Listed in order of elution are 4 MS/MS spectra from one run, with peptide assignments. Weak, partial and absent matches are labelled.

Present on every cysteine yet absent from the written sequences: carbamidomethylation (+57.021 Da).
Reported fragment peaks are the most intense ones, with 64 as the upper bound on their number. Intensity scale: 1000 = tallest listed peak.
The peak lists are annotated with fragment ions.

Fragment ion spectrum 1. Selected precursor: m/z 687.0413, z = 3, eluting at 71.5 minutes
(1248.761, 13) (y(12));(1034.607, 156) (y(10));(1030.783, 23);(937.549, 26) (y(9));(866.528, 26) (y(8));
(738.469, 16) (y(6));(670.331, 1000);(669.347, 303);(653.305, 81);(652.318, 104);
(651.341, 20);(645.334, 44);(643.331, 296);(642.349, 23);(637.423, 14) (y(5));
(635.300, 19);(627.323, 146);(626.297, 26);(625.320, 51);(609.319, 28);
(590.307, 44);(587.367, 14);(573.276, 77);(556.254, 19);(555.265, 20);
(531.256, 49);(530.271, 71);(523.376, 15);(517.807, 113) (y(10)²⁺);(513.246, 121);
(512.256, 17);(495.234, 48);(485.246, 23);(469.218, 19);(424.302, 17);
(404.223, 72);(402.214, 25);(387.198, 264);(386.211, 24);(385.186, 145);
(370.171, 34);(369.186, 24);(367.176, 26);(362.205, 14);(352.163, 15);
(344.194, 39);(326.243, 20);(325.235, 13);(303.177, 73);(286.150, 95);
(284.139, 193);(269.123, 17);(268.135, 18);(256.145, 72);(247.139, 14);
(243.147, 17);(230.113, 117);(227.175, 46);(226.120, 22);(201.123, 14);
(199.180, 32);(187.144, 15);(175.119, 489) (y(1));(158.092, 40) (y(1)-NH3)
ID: YGYNNVVTIPAGATHILVR as its M+1 isotope, probability 0.85
Backbone bonds with an ion: 7 of 18

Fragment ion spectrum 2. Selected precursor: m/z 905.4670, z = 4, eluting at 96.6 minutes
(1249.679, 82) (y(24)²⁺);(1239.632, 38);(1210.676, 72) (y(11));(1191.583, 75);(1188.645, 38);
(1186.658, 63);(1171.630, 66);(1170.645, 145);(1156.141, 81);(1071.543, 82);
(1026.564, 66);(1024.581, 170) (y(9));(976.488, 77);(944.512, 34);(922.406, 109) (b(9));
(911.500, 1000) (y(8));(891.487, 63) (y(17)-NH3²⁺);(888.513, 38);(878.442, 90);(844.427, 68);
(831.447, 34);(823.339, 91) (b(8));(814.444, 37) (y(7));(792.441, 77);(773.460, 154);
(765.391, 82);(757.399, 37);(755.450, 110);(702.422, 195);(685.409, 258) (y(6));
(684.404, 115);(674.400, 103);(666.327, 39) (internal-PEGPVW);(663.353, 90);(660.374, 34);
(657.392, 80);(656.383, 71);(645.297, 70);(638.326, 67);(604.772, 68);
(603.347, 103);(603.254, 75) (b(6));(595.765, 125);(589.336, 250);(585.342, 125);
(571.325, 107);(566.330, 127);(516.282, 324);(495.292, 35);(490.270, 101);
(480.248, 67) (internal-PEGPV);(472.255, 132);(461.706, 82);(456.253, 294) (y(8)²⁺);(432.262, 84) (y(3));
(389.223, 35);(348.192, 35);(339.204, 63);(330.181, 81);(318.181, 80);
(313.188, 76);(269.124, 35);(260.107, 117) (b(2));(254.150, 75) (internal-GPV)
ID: CVASNAYGVAQSVVN(deam)LSVHGPPTVSVLPEGPVWVK, probability 0.45; or CVASNAYGVAQSVVNLSVHGPPTVSVLPEGPVWVK as its M+1 isotope, probability 0.35; or CVASNAYGVAQ(deam)SVVNLSVHGPPTVSVLPEGPVWVK, probability 0.10

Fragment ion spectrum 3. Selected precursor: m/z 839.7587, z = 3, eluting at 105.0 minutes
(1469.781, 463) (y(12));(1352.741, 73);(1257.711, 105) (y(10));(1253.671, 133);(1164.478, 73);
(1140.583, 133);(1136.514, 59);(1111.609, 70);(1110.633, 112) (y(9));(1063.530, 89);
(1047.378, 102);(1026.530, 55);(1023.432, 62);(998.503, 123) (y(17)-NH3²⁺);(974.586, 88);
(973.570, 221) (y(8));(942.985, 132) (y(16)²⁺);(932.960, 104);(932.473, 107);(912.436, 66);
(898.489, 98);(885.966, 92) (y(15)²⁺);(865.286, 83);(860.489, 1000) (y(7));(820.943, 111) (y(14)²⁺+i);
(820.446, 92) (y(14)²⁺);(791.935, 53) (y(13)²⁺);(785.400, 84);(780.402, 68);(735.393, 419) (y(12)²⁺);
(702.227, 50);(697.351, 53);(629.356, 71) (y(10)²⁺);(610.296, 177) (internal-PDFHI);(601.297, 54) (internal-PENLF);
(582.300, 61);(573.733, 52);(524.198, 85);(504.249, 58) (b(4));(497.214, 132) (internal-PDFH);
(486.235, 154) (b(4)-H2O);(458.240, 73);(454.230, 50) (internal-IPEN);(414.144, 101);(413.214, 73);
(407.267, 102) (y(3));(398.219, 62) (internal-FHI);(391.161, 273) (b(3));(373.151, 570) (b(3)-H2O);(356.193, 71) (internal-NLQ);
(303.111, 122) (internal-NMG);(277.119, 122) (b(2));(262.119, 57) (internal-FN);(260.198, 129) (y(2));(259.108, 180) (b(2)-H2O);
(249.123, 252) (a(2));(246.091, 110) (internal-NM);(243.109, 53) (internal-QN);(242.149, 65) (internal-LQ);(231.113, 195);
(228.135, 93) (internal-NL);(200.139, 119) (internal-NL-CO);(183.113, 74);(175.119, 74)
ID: EFNLQNMGLPDFHIPENLFLK as its M+1 isotope, probability 0.90
Backbone bonds with an ion: 14 of 20

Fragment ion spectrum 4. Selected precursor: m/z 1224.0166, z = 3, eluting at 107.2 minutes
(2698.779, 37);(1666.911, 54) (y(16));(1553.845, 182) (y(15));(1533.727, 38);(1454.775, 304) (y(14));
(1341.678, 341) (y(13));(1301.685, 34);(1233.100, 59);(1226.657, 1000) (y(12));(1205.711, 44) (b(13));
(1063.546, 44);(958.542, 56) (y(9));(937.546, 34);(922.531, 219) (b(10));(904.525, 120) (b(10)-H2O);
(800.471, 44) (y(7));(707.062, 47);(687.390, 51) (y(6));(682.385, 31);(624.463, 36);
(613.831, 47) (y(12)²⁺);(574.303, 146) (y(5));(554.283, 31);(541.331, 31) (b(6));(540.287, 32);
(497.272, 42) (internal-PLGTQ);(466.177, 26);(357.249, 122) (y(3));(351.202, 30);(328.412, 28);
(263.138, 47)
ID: ALLAATGPNLPSVLTSPLGTQLVLDPGNSALLGCPIK as its M+1 isotope, probability 0.90
Backbone bonds with an ion: 13 of 36

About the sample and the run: Sample source (organism): Homo sapiens. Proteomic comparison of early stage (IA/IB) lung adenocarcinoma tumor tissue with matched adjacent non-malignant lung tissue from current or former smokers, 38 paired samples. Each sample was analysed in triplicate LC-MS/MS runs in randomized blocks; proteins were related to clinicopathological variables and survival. Sample conditions: material: lung tissue; clinical group: lung adenocarcinoma tumor; method: nanoLC-MS/MS, Q Exactive Plus, data-dependent, label-free. Digestion of the proteins employed trypsin. The data were collected using HCD fragmentation.